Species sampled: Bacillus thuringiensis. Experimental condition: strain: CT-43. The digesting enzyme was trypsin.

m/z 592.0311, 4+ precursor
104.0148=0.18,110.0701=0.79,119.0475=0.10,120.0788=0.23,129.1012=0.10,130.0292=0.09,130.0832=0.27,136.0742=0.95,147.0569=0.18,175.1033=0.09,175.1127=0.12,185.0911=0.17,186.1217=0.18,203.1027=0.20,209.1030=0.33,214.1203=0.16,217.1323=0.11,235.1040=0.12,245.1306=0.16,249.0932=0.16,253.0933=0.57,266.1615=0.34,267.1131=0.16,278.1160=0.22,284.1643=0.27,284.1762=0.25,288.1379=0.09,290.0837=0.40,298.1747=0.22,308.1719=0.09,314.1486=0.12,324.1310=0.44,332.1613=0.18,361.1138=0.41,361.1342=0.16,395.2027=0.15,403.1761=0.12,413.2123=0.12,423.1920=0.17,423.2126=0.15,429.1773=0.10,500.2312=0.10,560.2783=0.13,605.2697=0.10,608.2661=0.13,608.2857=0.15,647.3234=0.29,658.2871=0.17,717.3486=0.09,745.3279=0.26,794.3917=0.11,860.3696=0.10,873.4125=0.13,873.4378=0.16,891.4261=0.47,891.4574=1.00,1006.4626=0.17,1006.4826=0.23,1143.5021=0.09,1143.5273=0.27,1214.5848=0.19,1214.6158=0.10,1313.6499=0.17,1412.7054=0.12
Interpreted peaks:
- 284.18: y2 +HK
- 413.21: y3 +E
- 560.28: y4 +F
- 647.32: y5 +S
- 794.39: y6 +F
- 891.43: y7 +P
- 1006.46: y8 +D
- 1143.53: y9 +H
- 203.10: b2 +TT
- 129.10: y1-H2O
- 266.16: y2-H2O
- 395.20: y3-H2O
- 873.44: y7-H2O
- 185.09: b2-H2O
- 298.17: b3-H2O
- 314.15: internal-PFS-H2O
- 324.13: internal-AHD
- 332.16: internal-PFS
- 745.33: internal-PFSFEH
- 110.07: immonium H
- 120.08: immonium F
- 136.07: immonium Y
Suggested sequence: TTIC(cam)DAYNVIAHDPFSFEHK (prob. 90%)
Modified residues: carbamidomethylation on C4
Formula: C106H153N27O33S
Calculated monoisotopic mass: 2364.0845 Da
Precursor error: +4.6 ppm
Matched intensity: 43%
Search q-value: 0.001
Protein: Crystaline entomocidal protoxin (cry2A, A0A5C0C9Z7)
Residues: 10-29